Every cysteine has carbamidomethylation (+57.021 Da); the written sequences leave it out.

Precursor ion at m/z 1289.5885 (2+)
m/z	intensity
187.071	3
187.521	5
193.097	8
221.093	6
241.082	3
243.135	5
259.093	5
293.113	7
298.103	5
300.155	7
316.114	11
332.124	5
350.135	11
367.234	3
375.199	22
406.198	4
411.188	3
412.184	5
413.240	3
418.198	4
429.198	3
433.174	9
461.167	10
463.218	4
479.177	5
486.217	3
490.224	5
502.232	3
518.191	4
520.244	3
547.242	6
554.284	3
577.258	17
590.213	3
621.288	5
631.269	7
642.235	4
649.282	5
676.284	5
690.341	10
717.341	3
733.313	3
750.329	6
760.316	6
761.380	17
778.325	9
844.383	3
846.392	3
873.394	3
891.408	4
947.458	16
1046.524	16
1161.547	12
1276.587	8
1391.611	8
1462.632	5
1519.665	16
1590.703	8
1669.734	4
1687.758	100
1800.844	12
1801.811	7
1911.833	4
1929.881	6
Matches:
* GIEEGYELPAGADDDVWALSDAER (firm)
Modified residues: none; Molecular formula: C111H164N28O43; Cleavages seen: 19 of 23; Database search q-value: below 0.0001; Protein: Glutamine synthetase family protein (OGH68_09860, A0ABY6I7N5); Residues: 366-389
Peak identities: y(16) at 1687.758 | y(3) at 375.199 | y(5) at 577.258 | y(7) at 761.380 | y(14) at 1519.665 | y(8) at 947.458 | y(9) at 1046.524 | y(17) at 1800.844 | y(10) at 1161.547 | int(EGY) at 350.135 | int(EEG) at 316.114 | y(6) at 690.341 | b(7) at 778.325 | y(11) at 1276.587 | int(GY-CO) at 193.097 | y(15) at 1590.703 | y(12) at 1391.611 | int(YE) at 293.113 | b(6)-H2O at 631.269 | b(3) at 300.155 | y(18) at 1929.881 | a(7) at 750.329 | int(GY) at 221.093 | b(7)-H2O at 760.316 | b(6) at 649.282 | int(EEG-H2O) at 298.103 | y(4) at 490.224 | int(EE) at 259.093 | int(IE) at 243.135 | a(6) at 621.288 | int(EGY-H2O) at 332.124 | int(EEGY) at 479.177 | y(13) at 1462.632 | int(PAGAD) at 412.184 | b(8) at 891.408 | y(16)-H2O at 1669.734 | int(YEL) at 406.198 | int(GYEL) at 463.218 | b(4)-H2O at 411.188 | b(4) at 429.198 | y(16)(2+) at 844.383 | b(5) at 486.217 | int(EG) at 187.071 | int(EE-H2O) at 241.082 | b(8)-H2O at 873.394

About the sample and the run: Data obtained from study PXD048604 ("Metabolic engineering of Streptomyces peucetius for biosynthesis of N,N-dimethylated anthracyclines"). The sample under study is from Streptomyces peucetius subsp. caesius. The digest was prepared with trypsin. Setup: Q Exactive HF, HCD.